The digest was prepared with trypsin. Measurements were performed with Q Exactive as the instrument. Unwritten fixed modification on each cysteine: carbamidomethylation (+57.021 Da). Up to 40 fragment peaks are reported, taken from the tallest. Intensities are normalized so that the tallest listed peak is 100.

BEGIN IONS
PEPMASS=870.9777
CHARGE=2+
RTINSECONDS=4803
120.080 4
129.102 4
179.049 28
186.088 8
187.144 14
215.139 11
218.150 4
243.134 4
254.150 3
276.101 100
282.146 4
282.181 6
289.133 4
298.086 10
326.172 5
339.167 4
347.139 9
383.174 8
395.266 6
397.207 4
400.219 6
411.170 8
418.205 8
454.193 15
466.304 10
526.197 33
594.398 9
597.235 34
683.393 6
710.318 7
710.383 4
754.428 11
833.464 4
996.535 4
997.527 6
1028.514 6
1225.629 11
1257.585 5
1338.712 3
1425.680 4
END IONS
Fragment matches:
b(4): 400.22
y(1)-H2O: 129.10
b(3)-H2O: 254.15
Proposed peptide: ALSQDAVLWIEASLPK
Probability: 60%
Other possibilities: none
Precursor neutral mass: 1739.941 Da